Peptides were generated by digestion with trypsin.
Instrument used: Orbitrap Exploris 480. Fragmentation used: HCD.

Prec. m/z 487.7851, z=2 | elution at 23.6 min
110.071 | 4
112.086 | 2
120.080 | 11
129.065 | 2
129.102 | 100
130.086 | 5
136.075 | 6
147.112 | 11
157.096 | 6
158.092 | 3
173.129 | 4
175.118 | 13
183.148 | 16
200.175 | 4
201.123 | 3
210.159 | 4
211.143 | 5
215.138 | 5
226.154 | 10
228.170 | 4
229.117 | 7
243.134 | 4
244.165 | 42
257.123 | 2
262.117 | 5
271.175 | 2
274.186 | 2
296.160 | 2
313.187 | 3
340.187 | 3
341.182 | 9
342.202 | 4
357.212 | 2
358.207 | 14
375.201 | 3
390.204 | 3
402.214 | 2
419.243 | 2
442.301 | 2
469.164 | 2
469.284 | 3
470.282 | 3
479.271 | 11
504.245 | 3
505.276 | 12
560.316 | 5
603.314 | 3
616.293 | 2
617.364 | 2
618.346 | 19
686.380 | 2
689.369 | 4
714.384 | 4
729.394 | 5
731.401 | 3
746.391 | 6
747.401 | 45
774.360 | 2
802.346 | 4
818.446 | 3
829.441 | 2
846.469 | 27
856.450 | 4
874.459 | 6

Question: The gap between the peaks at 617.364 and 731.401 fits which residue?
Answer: The match is asparagine (N): gap 114.037, residue mass 114.043.

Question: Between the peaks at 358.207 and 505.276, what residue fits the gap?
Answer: The separation is 147.069, consistent with phenylalanine (F) at residue mass 147.068.

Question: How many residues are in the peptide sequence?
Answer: 8 residues in total.

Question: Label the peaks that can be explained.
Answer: imm(F) at 120.08; y1-H2O at 129.10; y1-NH3 at 130.09; y1 at 147.11; a2 at 200.18; VE-CO internal at 201.12; b2-H2O at 210.16; b2-NH3 at 211.14; EI-CO internal at 215.14; y2-H2O at 226.15; b2 at 228.17; VE internal at 229.12; EI internal at 243.13; y2 at 244.17; FN internal at 262.12; b3-NH3 at 340.19; y3-NH3 at 341.18; VEI internal at 342.20; b3 at 357.21; y3 at 358.21; IFN internal at 375.20; EIF internal at 390.20; p-NH3^2 at 479.27; EIFN internal at 504.25; y4 at 505.28; b5 at 617.36; b6-NH3 at 714.38; y6-H2O at 729.39; b6 at 731.40; y6 at 747.40; y7-NH3 at 829.44; y7 at 846.47

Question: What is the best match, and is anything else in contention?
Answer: KVEIFNPK (prob. 0.99)

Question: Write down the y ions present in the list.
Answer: y1, y2, y3, y4, y6 and y7.

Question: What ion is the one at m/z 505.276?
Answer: m/z 505.276: y4, the last 4 residues (FNPK), charge 1+.